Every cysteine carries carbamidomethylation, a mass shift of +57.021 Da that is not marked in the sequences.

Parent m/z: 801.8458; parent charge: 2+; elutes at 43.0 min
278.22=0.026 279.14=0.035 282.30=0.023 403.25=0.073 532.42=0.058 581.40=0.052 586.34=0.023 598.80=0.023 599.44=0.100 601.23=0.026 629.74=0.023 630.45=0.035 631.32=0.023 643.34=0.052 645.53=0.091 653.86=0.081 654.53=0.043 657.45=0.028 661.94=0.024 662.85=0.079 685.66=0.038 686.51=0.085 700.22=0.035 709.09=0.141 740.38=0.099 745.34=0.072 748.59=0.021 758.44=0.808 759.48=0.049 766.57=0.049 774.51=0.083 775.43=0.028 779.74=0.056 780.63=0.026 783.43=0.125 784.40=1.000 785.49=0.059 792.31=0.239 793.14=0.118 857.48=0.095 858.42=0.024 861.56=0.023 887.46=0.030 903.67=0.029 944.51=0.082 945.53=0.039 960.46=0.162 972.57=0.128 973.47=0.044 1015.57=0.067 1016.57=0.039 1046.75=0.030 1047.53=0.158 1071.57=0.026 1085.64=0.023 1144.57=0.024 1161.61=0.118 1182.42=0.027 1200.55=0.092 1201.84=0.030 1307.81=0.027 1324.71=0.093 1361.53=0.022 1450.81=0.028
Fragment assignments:
y3: 403.25
y4: 532.42
y5: 645.53
y6: 774.51
y8: 960.46
y9: 1047.53
y10: 1161.61
y10(2+): 581.40
y11: 1324.71
y11(2+): 662.85
b2: 279.14
b5: 643.34
b6: 700.22
b9: 1071.57
b10: 1200.55
y10-NH3: 1144.57
y11-H2O(2+): 653.86
y6 iso1: 775.43
Candidate peptides:
#1 YDYNSGEELESYK[Label:13C(6)] | 99%
Modified residues: a heavy SILAC label on K13; Mass error: -3.6 ppm; Explained intensity: 24%; Backbone bonds with an ion: 9 of 12; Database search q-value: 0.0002; Protein: Serine-threonine kinase receptor-associated protein (Strap, Q9Z1Z2); Residues: 250-262; Observed mass: 1601.677 Da; Stretches of unproven order: Y1-D2, S11-K13

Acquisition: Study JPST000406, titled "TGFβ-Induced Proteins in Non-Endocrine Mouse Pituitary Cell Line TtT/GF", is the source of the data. organism=Mus musculus. Sample conditions: strain: TtT/GF; material: cultured cells; silac mix: vehicle (light) and TGFβ (heavy); fraction: fraction 2. Digestion enzyme: trypsin. Data acquired on LTQ Orbitrap. Fragment tolerance: 0.5 m/z.